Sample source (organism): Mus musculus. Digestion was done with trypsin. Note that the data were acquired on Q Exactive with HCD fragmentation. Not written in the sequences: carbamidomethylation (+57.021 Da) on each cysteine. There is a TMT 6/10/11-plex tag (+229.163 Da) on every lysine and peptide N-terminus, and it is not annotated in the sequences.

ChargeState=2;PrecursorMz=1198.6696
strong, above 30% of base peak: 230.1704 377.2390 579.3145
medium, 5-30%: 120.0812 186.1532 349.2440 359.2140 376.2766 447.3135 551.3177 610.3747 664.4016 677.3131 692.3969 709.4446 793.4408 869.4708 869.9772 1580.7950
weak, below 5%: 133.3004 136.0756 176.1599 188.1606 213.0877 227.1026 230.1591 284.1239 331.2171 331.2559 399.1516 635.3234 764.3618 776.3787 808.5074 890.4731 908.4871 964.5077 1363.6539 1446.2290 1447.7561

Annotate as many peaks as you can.
376.2766 -> y1; 447.3135 -> y2; 610.3747 -> y3; 709.4446 -> y4; 808.5074 -> y5; 377.2390 -> b1; 579.3145 -> b2; 692.3969 -> b3; 793.4408 -> b4; 964.5077 -> b6; 349.2440 -> a1; 551.3177 -> a2; 664.4016 -> a3; 213.0877 -> internal PD; 284.1239 -> internal PDA; 399.1516 -> internal PDAD; 120.0812 -> imm F; 136.0756 -> imm Y; 230.1704 -> whole tag

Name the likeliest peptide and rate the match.
FW(+15.99)ITNGPDADILVVYAK (prob. 0.90)

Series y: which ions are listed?
y1, y2, y3, y4 and y5.

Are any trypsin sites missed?
None.

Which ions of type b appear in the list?
b1, b2, b3, b4 and b6.

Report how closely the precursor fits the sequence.
Calculated m/z: 1198.6669; error: +2.2 ppm.